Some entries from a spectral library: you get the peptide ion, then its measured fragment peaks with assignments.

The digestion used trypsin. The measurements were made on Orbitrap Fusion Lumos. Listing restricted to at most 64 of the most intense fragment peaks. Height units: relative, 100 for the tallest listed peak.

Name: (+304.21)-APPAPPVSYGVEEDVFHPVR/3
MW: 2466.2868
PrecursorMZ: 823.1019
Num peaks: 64
119.073 2
169.133 4
175.118 4 y1
195.113 3 int. PP
202.216 2
226.817 37
226.833 11
237.156 4
242.035 2
266.150 3 int. PPA
266.186 4
285.682 5
294.181 10 int. PPV
305.214 2 whole tag
321.201 2
348.257 3 a1
363.202 11 int. PPAP
369.727 11
371.240 19 y3
375.249 3
376.251 60 b1
381.213 12 int. PPVS
418.254 2
467.789 2
473.305 6 b2
498.271 2
502.299 2
508.296 9 y4
516.283 2
559.322 4 int. PPAPPV
571.516 2
601.297 5 int. PPVSYG
613.400 10 a4
628.344 2
640.392 5
641.394 100 b4
655.370 8 y5
676.552 2
732.648 2
745.301 3
754.433 12 y6
767.371 2 y13 2+
796.151 2
805.454 2
865.427 5 y15 2+
869.459 9 y7
905.449 3 y16-NH3 2+
913.955 23 y16 2+
934.567 3 b7
998.503 9 y8
1046.523 3 y19 2+
1072.801 2
1075.187 2
1110.537 2
1127.544 20 y9
1226.619 6 y10
1283.639 20 y11
1446.702 9 y12
1533.733 17 y13
1632.785 4 y14
1633.804 4
1729.863 11 y15
1826.901 3 y16
2317.613 2
Estimated probability: 99%

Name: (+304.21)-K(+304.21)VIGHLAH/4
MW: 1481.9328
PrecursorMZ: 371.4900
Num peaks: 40
110.071 38 imm. H
111.044 23
147.065 28
156.077 37 y1
226.818 23
226.832 6
227.114 17 y2
251.149 5 int. HL
267.643 5 y5 2+
268.979 7
281.052 6
285.009 89
299.061 55
301.059 17
305.214 20 whole tag
308.171 28 int. IGH
340.197 15 y3
355.070 67
355.265 20
369.262 100 b1 2+
404.798 31
418.796 64 b2 2+
451.319 10
475.338 11 b3 2+
477.091 4
477.256 6 y4
490.330 4
503.848 28 b4 2+
508.353 4
534.277 15 y5
579.376 5
580.389 4
582.395 7
583.398 7
586.868 3
647.361 5 y6
679.461 4
684.307 3
745.462 5
850.572 3
Estimated probability: 99%